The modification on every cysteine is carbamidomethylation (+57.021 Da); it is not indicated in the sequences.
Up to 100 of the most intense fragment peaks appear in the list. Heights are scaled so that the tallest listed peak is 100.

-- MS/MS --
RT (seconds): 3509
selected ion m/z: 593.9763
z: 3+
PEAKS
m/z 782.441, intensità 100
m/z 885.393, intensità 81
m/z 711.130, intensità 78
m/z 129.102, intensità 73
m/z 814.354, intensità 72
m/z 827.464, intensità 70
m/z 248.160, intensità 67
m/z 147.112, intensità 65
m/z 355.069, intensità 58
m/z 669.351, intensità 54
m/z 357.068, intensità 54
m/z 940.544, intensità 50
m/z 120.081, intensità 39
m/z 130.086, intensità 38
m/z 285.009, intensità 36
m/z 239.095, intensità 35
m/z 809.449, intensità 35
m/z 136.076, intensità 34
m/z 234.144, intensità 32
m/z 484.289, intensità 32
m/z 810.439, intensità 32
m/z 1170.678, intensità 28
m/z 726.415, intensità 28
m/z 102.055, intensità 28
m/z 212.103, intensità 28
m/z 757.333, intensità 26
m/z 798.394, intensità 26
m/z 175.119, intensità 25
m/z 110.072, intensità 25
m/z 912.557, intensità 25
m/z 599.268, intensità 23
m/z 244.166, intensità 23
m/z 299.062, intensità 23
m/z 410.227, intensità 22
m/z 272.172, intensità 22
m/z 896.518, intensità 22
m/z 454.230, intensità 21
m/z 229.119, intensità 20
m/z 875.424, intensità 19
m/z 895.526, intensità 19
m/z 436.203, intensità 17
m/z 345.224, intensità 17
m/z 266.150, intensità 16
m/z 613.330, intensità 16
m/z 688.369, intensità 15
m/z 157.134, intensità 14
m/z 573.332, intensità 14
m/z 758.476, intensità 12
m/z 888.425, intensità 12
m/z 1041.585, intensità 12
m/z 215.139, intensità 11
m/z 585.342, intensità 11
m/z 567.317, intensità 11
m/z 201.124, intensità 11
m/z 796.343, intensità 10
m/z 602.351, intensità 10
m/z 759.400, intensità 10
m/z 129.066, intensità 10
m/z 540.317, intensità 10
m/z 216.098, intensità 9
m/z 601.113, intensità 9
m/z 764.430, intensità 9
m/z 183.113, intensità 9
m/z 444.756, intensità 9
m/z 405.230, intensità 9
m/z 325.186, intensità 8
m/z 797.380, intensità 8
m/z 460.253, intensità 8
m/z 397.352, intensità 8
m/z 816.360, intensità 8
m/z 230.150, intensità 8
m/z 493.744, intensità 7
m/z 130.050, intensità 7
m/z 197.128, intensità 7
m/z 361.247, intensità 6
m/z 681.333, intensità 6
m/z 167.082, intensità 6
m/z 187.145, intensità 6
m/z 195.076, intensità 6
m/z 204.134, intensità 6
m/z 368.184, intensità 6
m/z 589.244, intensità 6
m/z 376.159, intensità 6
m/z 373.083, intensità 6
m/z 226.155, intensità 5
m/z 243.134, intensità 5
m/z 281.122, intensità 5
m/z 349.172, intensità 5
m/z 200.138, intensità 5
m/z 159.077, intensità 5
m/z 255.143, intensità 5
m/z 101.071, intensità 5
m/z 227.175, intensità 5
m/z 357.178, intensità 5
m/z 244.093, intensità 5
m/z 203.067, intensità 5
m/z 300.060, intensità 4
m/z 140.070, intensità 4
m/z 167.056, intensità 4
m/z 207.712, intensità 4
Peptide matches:
#1 KSPNLEILAGGTYSDSK - 99%
Modified residues: none
Elemental formula: C77H126N20O28
Bond coverage: 11 of 16
From protein: Multifunctional fusion protein (P5CDh1, Q8T3P0)
Protein positions: 419-435
Annotation: y1 +K = 147.112, y2 +S = 234.144, y3 +D = 349.172, y4 +S = 436.203, y5 +Y = 599.268, y7 +GT = 757.333, y8 +G = 814.354, y9 +A = 885.393, b5 = 540.317, b6 +E = 669.351, b7 +I = 782.441, b8 +L = 895.526, y1-H2O = 129.102, y1-NH3 = 130.086, y8-H2O = 796.343, b7-H2O = 764.430, int(GGT) = 216.098, int(PNL) = 325.186, int(NLE) = 357.178, int(PNLE) = 454.230, int(PNLEI) = 567.317, E immonium = 102.055, Y immonium = 136.076
Further peaks fit a co-eluting peptide: RVLDELTLTK, charge 2, m/z 594.35; its peaks: y2 = 248.160, y3 = 361.247, b4 = 484.289, b5 = 613.330, b6 = 726.415, b7 = 827.464, b8 = 940.544, b9 = 1041.585

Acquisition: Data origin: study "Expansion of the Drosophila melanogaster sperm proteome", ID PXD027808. The specimen is from Drosophila melanogaster. Sample conditions: strain: w1118; material: sperm from seminal vesicles; time: 7 days old; medium: cornmeal medium. Protease used: trypsin. Instrument | Q Exactive.